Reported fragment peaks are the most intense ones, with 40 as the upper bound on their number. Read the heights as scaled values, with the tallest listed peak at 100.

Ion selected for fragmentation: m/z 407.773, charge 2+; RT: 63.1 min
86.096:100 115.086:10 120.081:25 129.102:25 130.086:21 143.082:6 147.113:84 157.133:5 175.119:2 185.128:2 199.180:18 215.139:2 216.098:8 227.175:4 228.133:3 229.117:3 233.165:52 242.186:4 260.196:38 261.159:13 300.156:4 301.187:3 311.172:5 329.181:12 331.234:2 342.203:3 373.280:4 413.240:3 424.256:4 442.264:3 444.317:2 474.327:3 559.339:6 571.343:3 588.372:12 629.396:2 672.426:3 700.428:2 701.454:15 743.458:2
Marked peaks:
y(1) +K	147.113
y(2) +L	260.196
y(3) +L	373.280
y(4) +T	474.327
y(5) +N	588.372
y(6) +L	701.454
b(2) +IL	227.175
b(4) +NT	442.264
y(1)-H2O	129.102
y(1)-NH3	130.086
y(2)-H2O	242.186
y(5)-NH3	571.343
b(4)-H2O	424.256
a(2)	199.180
int. TL	215.139
int. NT	216.098
int. LN	228.133
int. LNT-H2O	311.172
int. LNT	329.181
immonium L/I	86.096
Proposed sequence: ILNTLLK
How sure: 99%
Intensity explained: 71%
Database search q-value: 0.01
Taxon: Cupriavidus metallidurans
Order taken from the database: none

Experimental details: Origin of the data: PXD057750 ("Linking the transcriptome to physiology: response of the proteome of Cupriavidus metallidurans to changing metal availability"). The sample is from Cupriavidus metallidurans CH34. Sample details: medium: Tris-buffered mineral salt medium with sodium gluconate. Enzyme used for proteolysis: trypsin. Which instrument and fragmentation? Orbitrap Exploris 480 and HCD.